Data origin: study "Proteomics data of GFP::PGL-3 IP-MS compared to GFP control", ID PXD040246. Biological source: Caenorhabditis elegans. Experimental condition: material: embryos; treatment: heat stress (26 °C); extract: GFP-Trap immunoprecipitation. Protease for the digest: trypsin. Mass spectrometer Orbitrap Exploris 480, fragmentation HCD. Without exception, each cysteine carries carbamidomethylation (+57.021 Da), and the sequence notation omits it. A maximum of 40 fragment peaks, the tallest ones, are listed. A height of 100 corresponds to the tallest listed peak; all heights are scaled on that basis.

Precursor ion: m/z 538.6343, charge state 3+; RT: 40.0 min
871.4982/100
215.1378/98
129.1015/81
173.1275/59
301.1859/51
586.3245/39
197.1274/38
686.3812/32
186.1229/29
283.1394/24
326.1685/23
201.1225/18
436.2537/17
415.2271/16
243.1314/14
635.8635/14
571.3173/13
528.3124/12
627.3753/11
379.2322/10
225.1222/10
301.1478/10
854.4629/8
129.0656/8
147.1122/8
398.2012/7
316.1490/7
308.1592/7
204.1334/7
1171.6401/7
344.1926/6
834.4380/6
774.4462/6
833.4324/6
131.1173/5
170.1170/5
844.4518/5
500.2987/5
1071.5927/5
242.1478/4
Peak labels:
147.1122,y1
204.1334,y2
301.1859,y3
415.2271,y4
528.3124,y5
627.3753,y6
774.4462,y7
871.4982,y8
436.2537,y8++
500.2987,y9++
1171.6401,y11
586.3245,y11++
635.8635,y12++
686.3812,y13++
243.1314,b2
129.1015,y1-H2O
186.1229,y2-H2O
398.2012,y4-NH3
854.4629,y8-NH3
225.1222,b2-H2O
326.1685,b3-H2O
215.1378,a2
173.1275,internal TV-CO
201.1225,internal TV
301.1478,internal DGK
316.1490,internal TVD
344.1926,internal PFV
571.3173,internal PFVLN
Top hit: EITVDGKPFVLNPGK
P(correct): 99%
Mods: none
Molecular formula: C74H120N18O22
Theoretical neutral mass: 1612.8825 Da
Mass error: -0.9 ppm
Explained intensity: 85%
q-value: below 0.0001
Protein match: Laminin-like protein epi-1 (epi-1, Q21313)
Location: 956-970
Order not fixed by the main ion series: E1-I2, D5-G6